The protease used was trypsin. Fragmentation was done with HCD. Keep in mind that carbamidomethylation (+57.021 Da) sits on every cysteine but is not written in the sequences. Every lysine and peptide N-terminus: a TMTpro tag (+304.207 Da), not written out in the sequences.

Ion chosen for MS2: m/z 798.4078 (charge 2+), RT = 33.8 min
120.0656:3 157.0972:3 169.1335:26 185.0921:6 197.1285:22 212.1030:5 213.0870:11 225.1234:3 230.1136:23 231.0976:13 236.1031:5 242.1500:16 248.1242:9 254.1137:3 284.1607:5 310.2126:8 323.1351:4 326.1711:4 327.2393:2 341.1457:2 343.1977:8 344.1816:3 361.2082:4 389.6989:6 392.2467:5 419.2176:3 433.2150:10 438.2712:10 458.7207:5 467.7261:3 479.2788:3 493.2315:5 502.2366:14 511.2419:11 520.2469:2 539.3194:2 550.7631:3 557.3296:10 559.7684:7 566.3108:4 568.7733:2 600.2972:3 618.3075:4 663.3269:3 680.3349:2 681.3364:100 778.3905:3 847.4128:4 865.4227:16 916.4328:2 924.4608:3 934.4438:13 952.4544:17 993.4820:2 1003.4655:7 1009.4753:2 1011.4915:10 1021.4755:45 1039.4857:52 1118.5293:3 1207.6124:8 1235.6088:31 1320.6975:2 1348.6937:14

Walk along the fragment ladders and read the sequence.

Precursor m/z = 798.4078, charge = 2+, neutral mass = 1594.801 Da.

Beginning at water plus a proton (19.018), read the y ions from the C-terminus:
y1 120.0656: +101.0478 = T
y2 248.1242: +128.0586 = Q
y3 361.2082: +113.0840 = L/I
y5 557.3296: +196.1214 = possibly P + V
Step from the final y ion to the whole peptide (MH+): 1038.48 = a gap of unknown composition

Series: b; read from: N-terminus; start: a proton (1.007):
b1 392.2467: +391.2394 = S with the terminal +304.21
b2 479.2788: +87.0321 = S
b3 566.3108: +87.0320 = S
b4 681.3364: +115.0256 = D
b5 778.3905: +97.0541 = P
b6 865.4227: +87.0322 = S
b7 952.4544: +87.0317 = S
b8 1039.4857: +87.0313 = S
b10 1235.6088: +196.1231 = possibly P + V
b11 1348.6937: +113.0849 = L/I
The whole peptide (MH+ - H2O) lies 229.10 above the last b ion, matching possibly Q + T

Partial sequence: SSSDPSSS<196.1231>LQT. L stands for leucine or isoleucine, which have the same mass.

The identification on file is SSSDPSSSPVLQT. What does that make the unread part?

- PV: calculated 196.121, observed 196.1231
The whole peptide comes to 1594.801 Da, against 1594.801 measured.

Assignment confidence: 0.99
Ions assigned: y1+ at 120.07; y2+ at 248.12; y3+ at 361.21; y5+ at 557.33; b1+ at 392.25; b2+ at 479.28; b3+ at 566.31; b4+ at 681.34; b5+ at 778.39; b6+ at 865.42; b7+ at 952.45; b8+ at 1039.49; b10+ at 1235.61; b11+ at 1348.69; y2-H2O+ at 230.11; y2-NH3+ at 231.10; y3-H2O+ at 343.20; y3-NH3+ at 344.18; y5-H2O+ at 539.32; b4-H2O+ at 663.33; b6-H2O+ at 847.41; b7-H2O+ at 934.44; b8-H2O+ at 1021.48; b9-H2O+ at 1118.53; a7+ at 924.46; a8+ at 1011.49; a10+ at 1207.61; a11+ at 1320.70; int PS-CO at 157.10; int PV-CO at 169.13; int PS at 185.09; int PV at 197.13; int DP at 213.09; int LQ at 242.15; int SPV at 284.16; int PVL at 310.21; int PVLQ at 438.27